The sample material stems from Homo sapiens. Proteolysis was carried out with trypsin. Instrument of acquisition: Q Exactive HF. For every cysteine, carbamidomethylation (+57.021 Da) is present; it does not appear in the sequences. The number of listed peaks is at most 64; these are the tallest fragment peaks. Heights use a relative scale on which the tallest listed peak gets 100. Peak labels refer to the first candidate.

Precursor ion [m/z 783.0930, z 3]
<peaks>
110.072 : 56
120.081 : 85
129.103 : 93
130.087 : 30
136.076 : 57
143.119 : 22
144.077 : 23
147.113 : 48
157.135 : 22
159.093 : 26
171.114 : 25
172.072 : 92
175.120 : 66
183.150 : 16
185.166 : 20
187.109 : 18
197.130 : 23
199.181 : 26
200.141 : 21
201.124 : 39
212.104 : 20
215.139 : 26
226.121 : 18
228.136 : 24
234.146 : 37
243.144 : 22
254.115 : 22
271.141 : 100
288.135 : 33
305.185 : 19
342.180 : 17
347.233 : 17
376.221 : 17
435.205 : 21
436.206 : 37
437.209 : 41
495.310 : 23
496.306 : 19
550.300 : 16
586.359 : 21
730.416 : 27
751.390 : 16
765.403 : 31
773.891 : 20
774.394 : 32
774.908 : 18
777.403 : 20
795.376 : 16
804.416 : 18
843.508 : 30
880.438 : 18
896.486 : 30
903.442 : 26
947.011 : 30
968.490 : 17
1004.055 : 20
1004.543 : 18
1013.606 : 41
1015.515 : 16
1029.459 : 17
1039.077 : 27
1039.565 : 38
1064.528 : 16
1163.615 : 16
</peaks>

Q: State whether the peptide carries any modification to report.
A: No.

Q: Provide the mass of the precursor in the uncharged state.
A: 2346.257 Da, obtained as 3 × (m/z − 1.00728).

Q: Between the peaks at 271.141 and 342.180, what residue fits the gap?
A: Difference 71.039, in line with alanine (A) (residue mass 71.037).

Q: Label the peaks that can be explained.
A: y1 +K = 147.113; y2 +S = 234.146; y3 +A = 305.185; y4 +A = 376.221; y6 +PL = 586.359; y8 +GS = 730.416; y9 +L = 843.508; y11 +AV = 1013.606; y18++ = 896.486; y19++ +T = 947.011; y21++ +AL = 1039.077; b2 +NG = 172.072; b3 +V = 271.141; b4 +A = 342.180; y1-H2O = 129.103; y1-NH3 = 130.087; b3-NH3 = 254.115; a2 = 144.077; a3 = 243.144; internal-GVA = 228.136; immonium H = 110.072

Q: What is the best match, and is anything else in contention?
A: NGVALTALDQDHVAVLGSPLAASK
Match confidence: almost certain, 99%
Close rivals: none in contention

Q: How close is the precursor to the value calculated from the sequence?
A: Against the calculated m/z of 783.0921, the error is +1.2 ppm.